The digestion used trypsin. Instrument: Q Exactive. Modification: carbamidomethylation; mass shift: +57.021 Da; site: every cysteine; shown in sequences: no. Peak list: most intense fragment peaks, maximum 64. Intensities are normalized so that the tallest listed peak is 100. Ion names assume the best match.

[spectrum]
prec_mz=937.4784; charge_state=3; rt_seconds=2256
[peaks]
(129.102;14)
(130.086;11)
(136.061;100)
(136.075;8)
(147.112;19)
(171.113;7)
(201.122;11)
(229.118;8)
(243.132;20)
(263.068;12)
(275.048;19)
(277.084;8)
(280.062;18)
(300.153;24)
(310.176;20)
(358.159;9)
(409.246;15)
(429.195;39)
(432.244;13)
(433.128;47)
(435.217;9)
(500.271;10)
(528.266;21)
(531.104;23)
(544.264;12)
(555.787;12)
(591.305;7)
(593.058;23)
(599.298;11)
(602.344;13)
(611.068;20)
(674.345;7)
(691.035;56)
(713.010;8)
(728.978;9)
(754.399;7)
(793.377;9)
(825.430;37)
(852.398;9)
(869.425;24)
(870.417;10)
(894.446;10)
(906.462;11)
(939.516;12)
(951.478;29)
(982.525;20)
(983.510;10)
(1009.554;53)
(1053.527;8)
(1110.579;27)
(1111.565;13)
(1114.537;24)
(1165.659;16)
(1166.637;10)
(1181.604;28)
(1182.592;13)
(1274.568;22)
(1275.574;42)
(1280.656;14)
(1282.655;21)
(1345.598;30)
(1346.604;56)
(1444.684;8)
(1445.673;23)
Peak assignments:
mz,ion
129.102,y1-H2O
130.086,y1-NH3
136.075,Imm-Y
147.112,y1
310.176,y2
409.246,y3
435.217,b7++
544.264,b4
555.787,b9++
591.305,b10++
754.399,b6
825.430,y7
852.398,b7-NH3
869.425,b7
1009.554,y9
1110.579,b9
1165.659,y11
1181.604,b10
1280.656,y12
1282.655,b11
ID: ICNRPIDIQATTM(ox)DGVALSTEVVYK (strong)
Chemical formula: C120H200N32O41S2
Theoretical neutral mass: 2809.3990 Da
Share of listed intensity explained: 29%
Cleavages seen: 13 of 24
Observed mass: 2809.413 Da
Residues whose order the peaks leave open: I1-R4, P5-I6, I8-Q9, T12-M13, G15-V16, A17-L18, S19-V22